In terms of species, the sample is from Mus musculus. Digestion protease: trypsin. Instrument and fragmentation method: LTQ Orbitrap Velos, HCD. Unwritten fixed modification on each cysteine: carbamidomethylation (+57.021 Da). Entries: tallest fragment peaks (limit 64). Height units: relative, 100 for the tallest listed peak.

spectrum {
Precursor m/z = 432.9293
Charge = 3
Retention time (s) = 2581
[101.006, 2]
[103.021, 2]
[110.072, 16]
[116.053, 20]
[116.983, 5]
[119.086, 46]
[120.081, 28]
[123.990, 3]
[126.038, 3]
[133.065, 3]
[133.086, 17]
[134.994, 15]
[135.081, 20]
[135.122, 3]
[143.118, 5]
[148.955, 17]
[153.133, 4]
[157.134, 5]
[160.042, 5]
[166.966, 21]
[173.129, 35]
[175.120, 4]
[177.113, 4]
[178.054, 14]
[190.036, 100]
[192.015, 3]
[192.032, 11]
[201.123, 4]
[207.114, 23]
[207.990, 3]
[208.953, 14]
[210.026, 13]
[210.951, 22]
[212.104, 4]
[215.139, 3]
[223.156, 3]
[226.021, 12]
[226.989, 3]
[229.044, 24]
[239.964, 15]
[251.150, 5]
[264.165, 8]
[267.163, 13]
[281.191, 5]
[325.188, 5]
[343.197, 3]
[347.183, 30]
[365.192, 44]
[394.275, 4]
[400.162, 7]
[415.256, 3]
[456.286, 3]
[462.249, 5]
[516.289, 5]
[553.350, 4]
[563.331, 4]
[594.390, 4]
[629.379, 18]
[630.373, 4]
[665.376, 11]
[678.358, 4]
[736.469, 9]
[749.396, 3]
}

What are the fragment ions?
- 110.072: imm H
- 135.122: y1-H2O
- 153.133: y1
- 223.156: a2
- 251.150: b2
- 264.165: y2-NH3
- 281.191: y2
- 347.183: b3-H2O
- 365.192: b3
- 394.275: y3
- 462.249: b4
- 594.390: y5
- 736.469: y7

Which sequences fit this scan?
HINPVAASLIQK(+6.02), probability 99%